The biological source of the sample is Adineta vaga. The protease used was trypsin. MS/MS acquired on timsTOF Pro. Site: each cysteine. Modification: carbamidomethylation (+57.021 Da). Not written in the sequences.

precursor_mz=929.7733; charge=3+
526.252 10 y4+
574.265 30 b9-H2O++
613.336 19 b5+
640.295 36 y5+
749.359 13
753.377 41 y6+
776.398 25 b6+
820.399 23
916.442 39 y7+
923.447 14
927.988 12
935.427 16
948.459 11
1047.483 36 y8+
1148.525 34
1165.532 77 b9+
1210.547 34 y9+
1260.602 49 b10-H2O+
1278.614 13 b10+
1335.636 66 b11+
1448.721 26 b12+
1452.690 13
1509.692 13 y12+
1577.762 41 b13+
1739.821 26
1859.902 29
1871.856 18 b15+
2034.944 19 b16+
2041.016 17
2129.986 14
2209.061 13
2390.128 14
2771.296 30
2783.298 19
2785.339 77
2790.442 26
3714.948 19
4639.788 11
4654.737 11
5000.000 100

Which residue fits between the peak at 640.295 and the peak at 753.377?
Gap: 113.082 | Match: leucine or isoleucine (L/I) | Residue mass: 113.084

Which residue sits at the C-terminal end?
Residue: lysine (K).

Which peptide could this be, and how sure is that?
RLEDVYCQTIGLEYMYINSYEK
Match confidence: 99%

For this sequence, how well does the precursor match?
The mass error is +1.8 ppm, as the calculated m/z is 929.7717.

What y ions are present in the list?
y4, y5, y6, y7, y8, y9 and y12.

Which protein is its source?
2-oxoglutarate dehydrogenase complex component E1 (EDS130_LOCUS3526, A0A813R037, Adineta ricciae), residues 387 to 408; number of other genes with the same peptide: 10.

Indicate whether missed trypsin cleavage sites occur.
Missed sites: 1, after R1.